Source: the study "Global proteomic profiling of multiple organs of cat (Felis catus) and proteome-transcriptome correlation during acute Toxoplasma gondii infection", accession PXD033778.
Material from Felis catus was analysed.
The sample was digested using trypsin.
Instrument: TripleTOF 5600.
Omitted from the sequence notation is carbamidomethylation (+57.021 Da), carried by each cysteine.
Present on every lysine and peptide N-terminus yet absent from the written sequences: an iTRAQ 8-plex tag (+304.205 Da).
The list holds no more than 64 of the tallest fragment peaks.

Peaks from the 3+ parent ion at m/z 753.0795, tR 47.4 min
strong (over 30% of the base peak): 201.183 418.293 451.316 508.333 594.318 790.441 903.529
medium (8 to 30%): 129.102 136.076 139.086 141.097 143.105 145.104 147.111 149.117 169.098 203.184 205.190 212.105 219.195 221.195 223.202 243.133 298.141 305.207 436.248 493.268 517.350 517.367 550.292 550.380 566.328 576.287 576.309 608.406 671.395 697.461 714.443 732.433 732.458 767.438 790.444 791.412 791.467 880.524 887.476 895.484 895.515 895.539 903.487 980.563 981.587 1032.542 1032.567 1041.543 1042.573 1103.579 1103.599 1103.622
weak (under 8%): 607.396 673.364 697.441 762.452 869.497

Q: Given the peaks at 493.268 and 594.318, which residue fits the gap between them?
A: A residue mass of 101.048, that of threonine (T), matches the observed gap of 101.050.

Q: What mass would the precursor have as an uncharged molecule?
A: Result 2256.217 Da; calc: (m/z − 1.00728) × 3.

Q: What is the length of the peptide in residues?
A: 16 residues.

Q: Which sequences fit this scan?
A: MGTPVLEALGDGDFVK
How sure: almost certain, 99%

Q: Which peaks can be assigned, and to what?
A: b1 436.25, y1 451.32, b2 493.27, y2 550.38, a3 566.33, b3-H2O 576.31, b3 594.32, b4-H2O 673.36, y3 697.46, b5 790.44, y5 869.50, b6 903.53, b7 1032.57, y7 1041.54, b8 1103.60